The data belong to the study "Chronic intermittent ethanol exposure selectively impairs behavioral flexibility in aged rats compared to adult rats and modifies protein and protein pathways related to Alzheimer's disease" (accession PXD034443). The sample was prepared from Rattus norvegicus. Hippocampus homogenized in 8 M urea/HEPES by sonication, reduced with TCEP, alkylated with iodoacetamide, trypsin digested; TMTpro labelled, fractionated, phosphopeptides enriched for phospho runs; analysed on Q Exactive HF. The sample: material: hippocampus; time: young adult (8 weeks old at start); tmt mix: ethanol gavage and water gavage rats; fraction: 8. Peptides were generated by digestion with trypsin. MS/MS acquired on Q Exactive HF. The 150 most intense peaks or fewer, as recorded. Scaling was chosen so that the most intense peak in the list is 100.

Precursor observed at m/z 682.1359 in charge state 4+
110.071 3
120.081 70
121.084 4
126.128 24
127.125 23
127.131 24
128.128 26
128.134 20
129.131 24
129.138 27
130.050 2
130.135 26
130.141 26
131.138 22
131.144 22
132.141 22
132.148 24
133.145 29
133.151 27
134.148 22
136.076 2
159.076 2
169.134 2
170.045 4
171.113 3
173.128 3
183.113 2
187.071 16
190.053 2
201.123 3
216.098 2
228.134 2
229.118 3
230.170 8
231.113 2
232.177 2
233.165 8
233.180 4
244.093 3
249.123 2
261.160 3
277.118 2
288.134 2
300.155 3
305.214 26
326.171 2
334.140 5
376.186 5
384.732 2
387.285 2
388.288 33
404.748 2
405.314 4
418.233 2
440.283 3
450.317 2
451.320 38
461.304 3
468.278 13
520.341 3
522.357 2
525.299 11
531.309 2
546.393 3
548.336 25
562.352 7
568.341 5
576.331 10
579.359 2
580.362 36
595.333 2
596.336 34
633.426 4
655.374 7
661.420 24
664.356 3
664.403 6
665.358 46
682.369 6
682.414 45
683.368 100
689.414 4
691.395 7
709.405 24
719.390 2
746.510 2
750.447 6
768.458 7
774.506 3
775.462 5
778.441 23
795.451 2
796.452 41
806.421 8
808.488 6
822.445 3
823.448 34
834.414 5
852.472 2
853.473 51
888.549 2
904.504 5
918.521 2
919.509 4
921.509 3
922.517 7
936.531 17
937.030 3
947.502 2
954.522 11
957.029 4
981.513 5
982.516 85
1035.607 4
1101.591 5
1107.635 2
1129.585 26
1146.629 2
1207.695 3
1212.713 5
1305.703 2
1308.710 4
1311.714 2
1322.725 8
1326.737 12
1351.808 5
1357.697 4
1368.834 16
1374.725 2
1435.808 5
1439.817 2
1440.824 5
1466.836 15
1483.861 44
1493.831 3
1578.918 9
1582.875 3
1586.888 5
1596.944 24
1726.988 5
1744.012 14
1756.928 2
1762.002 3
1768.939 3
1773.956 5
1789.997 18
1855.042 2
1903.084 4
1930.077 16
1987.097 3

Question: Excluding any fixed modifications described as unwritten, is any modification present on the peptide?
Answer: Yes. Modification(s): a TMTpro tag on the N-terminus, a TMTpro tag on K11 and a TMTpro tag on K16.

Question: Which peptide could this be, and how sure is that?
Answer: [TMTpro]-YGASIGEFIDK[TMTpro]LNEEK[TMTpro] - 99%

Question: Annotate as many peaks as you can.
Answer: 451.320 = y1, 580.362 = y2, 709.405 = y3, 823.448 = y4, 936.531 = y5, 1368.834 = y6, 1483.861 = y7, 1596.944 = y8, 1744.012 = y9, 1930.077 = y11, 468.278 = b1, 525.299 = b2, 596.336 = b3, 796.452 = b5, 853.473 = b6, 982.516 = b7, 1129.585 = b8, 1357.697 = b10, 1789.997 = b11, 1903.084 = b12, 562.352 = y2-H2O, 691.395 = y3-H2O, 806.421 = y4-NH3, 918.521 = y5-H2O, 919.509 = y5-NH3, 1351.808 = y6-NH3, 1466.836 = y7-NH3, 1726.988 = y9-NH3, 1855.042 = y10-H2O, 957.029 = y11-NH3++, 665.358 = b4-H2O, 778.441 = b5-H2O, 440.283 = a1, 568.341 = a3, 768.458 = a5, 954.522 = a7, 1101.591 = a8, 1762.002 = a11, 159.076 = AS internal, 171.113 = IG internal, 173.128 = SI-CO internal, 183.113 = SI-H2O internal, 187.071 = GE internal, 201.123 = SI internal, 216.098 = GAS internal, 228.134 = LN internal, 229.118 = ID internal, 233.165 = FI-CO internal, 244.093 = NE internal, 249.123 = EF-CO internal, 261.160 = FI internal, 277.118 = EF internal, 300.155 = IGE internal, 334.140 = GEF internal, 376.186 = FID internal, 520.341 = DK[TMTpro]-CO internal, 546.393 = K[TMTpro]L internal, 548.336 = DK[TMTpro] internal, 661.420 = IDK[TMTpro] internal, 774.506 = IDK[TMTpro]L internal, 775.462 = DK[TMTpro]LN internal, 808.488 = FIDK[TMTpro] internal, 120.081 = Imm-F, 136.076 = Imm-Y, 305.214 = whole tag, 126.128 = reporter, 127.125 = reporter, 127.131 = reporter, 128.128 = reporter, 128.134 = reporter, 129.131 = reporter, 129.138 = reporter, 130.135 = reporter, 130.141 = reporter, 131.138 = reporter, 131.144 = reporter, 132.141 = reporter, 132.148 = reporter, 133.145 = reporter, 133.151 = reporter, 134.148 = reporter, 121.084 = Imm-F isotope

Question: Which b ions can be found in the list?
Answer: b1, b2, b3, b5, b6, b7, b8, b10, b11 and b12.

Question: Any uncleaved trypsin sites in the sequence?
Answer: Total missed: 1 (after K11).

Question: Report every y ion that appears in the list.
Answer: y1, y2, y3, y4, y5, y6, y7, y8, y9 and y11.

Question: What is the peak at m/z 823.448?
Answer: At m/z 823.448: y4, corresponding to the last 4 residues (NEEK), charge 1+.